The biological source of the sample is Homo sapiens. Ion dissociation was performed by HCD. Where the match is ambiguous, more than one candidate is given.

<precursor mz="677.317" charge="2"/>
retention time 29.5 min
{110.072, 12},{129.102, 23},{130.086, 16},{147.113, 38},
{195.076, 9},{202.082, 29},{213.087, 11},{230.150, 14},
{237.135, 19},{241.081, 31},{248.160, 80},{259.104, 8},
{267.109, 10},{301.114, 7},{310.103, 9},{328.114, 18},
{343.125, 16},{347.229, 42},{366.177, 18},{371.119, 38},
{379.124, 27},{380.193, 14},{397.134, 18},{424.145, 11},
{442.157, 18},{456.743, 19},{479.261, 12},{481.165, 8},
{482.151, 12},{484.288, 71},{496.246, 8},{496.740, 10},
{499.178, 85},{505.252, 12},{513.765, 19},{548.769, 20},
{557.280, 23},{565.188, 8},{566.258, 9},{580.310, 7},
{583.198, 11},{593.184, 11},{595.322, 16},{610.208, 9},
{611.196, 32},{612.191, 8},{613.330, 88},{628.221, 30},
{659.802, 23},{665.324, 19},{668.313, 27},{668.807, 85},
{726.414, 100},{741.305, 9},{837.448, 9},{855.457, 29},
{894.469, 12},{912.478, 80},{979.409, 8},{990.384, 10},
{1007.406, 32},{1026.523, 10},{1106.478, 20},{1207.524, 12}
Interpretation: (pyro)-QESNGEIEHVTK (very high, 99%)
Monoisotopic mass: 1352.6208 Da | Share of listed intensity explained: 86% | Bond coverage: 10 of 11 | Species: Homo sapiens | Precursor neutral mass: 1352.619 Da | Order not fixed by the main ion series: Q1-E2
Explained peaks:
{110.072, 12} <Imm-H>,{129.102, 23} <y1-H2O>,{130.086, 16} <y1-NH3>,{147.113, 38} <y1>,
{195.076, 9} <unknown>,{202.082, 29} <SN internal>,{213.087, 11} <a2>,{230.150, 14} <y2-H2O>,
{237.135, 19} <HV internal>,{241.081, 31} <b2>,{248.160, 80} <y2>,{259.104, 8} <SNG internal>,
{267.109, 10} <EH internal>,{301.114, 7} <NGE internal>,{310.103, 9} <b3-H2O>,{328.114, 18} <b3>,
{343.125, 16} <unknown>,{347.229, 42} <y3>,{366.177, 18} <EHV internal>,{371.119, 38} <unknown>,
{379.124, 27} <unknown>,{380.193, 14} <IEH internal>,{397.134, 18} <unknown>,{424.145, 11} <b4-H2O>,
{442.157, 18} <b4>,{456.743, 19} <y8^2>,{479.261, 12} <IEHV internal>,{481.165, 8} <b5-H2O>,
{482.151, 12} <b5-NH3>,{484.288, 71} <y4>,{496.246, 8} <unknown>,{496.740, 10} <unknown>,
{499.178, 85} <b5>,{505.252, 12} <y9-NH3^2>,{513.765, 19} <y9^2>,{548.769, 20} <y10-NH3^2>,
{557.280, 23} <y10^2>,{565.188, 8} <unknown>,{566.258, 9} <unknown>,{580.310, 7} <unknown>,
{583.198, 11} <unknown>,{593.184, 11} <unknown>,{595.322, 16} <y5-H2O>,{610.208, 9} <b6-H2O>,
{611.196, 32} <b6-NH3>,{612.191, 8} <unknown>,{613.330, 88} <y5>,{628.221, 30} <b6>,
{659.802, 23} <unknown>,{665.324, 19} <unknown>,{668.313, 27} <p-H2O^2>,{668.807, 85} <p-NH3^2>,
{726.414, 100} <y6>,{741.305, 9} <b7>,{837.448, 9} <y7-H2O>,{855.457, 29} <y7>,
{894.469, 12} <y8-H2O>,{912.478, 80} <y8>,{979.409, 8} <a9>,{990.384, 10} <b9-NH3>,
{1007.406, 32} <b9>,{1026.523, 10} <y9>,{1106.478, 20} <b10>,{1207.524, 12} <b11>